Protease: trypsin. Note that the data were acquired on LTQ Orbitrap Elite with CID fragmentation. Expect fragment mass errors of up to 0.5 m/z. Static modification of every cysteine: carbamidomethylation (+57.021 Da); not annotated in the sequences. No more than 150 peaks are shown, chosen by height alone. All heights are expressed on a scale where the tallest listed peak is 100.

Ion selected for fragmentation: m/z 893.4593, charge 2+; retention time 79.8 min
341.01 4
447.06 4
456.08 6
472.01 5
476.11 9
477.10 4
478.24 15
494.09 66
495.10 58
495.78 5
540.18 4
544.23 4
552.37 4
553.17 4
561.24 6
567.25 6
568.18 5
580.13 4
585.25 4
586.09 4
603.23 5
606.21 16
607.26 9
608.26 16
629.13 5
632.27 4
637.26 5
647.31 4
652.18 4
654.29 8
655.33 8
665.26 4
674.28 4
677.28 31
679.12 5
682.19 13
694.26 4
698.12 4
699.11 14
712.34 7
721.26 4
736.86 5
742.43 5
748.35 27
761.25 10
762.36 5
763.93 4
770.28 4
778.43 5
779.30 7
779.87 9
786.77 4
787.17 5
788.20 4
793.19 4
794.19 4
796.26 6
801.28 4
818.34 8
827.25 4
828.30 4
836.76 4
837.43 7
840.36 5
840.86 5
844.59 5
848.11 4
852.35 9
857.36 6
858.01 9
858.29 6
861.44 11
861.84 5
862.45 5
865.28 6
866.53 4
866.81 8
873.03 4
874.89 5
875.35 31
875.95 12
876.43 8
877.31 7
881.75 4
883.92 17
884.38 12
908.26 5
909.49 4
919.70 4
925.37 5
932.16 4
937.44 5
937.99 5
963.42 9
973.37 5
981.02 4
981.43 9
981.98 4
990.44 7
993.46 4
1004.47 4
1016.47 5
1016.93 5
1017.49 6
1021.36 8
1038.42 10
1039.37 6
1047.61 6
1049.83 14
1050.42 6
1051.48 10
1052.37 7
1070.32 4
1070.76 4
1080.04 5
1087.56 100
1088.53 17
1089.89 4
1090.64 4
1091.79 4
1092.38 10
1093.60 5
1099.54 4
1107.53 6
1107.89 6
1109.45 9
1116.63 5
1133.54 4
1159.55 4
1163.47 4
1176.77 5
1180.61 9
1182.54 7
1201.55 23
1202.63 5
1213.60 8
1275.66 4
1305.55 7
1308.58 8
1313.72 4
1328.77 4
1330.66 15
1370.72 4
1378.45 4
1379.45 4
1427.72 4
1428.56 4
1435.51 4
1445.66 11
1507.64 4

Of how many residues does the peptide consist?
Length: 16 residues.

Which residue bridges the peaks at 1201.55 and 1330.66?
Spacing 129.11 -> glutamate (E), residue mass 129.04.

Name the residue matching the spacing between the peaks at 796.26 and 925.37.
The peaks are 129.11 apart, matching glutamate (E) with residue mass 129.04.

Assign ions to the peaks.
y4 (478.24), y5 (606.21), y6 (677.28), y7 (748.35), y8 (861.44), y9 (990.44), y10 (1087.56), y11 (1201.55), y12 (1330.66), y13 (1445.66), y14(2+) (779.87), b5 (585.25), b7 (796.26), b8 (925.37), b9 (1038.42), b10 (1109.45), b11 (1180.61), b12 (1308.58), b5-H2O (567.25), b6-NH3 (682.19), b7-NH3 (779.30), b10-NH3 (1092.38), b11-NH3 (1163.47), parent-H2O(2+) (884.38), y5 M+1 (607.26), b9 M+1 (1039.37), y10 M+1 (1088.53), y11 M+1 (1202.63)

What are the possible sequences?
LNIDENPELAAQFGVR 99%